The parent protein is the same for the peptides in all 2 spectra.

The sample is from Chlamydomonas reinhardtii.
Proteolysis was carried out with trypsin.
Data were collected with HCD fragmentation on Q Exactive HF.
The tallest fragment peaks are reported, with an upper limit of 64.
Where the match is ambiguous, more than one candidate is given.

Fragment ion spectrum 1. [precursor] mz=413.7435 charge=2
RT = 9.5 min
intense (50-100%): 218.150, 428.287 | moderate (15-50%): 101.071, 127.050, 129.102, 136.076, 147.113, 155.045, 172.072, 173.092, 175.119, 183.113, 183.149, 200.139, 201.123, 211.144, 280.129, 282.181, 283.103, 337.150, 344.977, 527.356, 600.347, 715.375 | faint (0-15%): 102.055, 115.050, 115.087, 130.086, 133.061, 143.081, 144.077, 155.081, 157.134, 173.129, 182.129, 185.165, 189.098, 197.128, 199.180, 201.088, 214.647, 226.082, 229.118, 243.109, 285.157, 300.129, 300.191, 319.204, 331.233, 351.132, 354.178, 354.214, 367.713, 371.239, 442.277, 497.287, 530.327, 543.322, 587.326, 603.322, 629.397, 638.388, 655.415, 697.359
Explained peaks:
147.113 → y1 +K
218.150 → y2 +A
331.233 → y3 +I
428.287 → y4 +P
214.647 → y4^2+
527.356 → y5 +V
655.415 → y6 +Q
172.072 → b2 +GN
300.129 → b3 +Q
129.102 → y1-H2O
130.086 → y1-NH3
200.139 → y2-H2O
201.123 → y2-NH3
638.388 → y6-NH3
155.045 → b2-NH3
283.103 → b3-NH3
144.077 → a2
282.181 → int. PIA
101.071 → Imm-Q
Peptide: GNQVPIAK
P(correct): 0.99

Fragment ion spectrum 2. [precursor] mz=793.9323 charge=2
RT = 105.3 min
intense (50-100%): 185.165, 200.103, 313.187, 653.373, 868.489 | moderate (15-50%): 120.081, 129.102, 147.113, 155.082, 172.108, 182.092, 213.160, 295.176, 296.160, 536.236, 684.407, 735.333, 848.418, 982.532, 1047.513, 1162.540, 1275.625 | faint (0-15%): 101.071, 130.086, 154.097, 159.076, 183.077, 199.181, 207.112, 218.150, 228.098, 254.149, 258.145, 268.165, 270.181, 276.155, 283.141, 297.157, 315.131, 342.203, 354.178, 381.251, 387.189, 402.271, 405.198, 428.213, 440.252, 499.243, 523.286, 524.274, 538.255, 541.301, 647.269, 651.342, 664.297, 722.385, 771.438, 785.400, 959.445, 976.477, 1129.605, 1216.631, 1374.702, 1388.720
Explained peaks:
147.113 → y1 +K
218.150 → y2 +A
402.271 → y4 +AL
684.407 → y7 +PAN
771.438 → y8 +S
868.489 → y9 +P
982.532 → y10 +N
1129.605 → y11 +F
1216.631 → y12 +S
1374.702 → y14 +GT
213.160 → b2 +VL
270.181 → b3 +G
129.102 → y1-H2O
130.086 → y1-NH3
440.252 → b5-H2O
185.165 → a2
283.141 → int. PAN
354.178 → int. PANA
120.081 → Imm-F
Peptide: VLGTSFNPSPANALAK
P(correct): 0.99
Further peaks fit a co-eluting peptide: QAILDAQLAQMEEK/2 at m/z 794.41, with b2 200.103, y2 276.155, b3 313.187, y3 405.198, y4 536.236, b5 541.301, y5 664.297, y6 735.333, y7 848.418, y8 976.477, y9 1047.513, y10 1162.540, y11 1275.625

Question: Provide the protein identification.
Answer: Flagellar associated protein (CHLRE_12g536600v5, A0A2K3D574).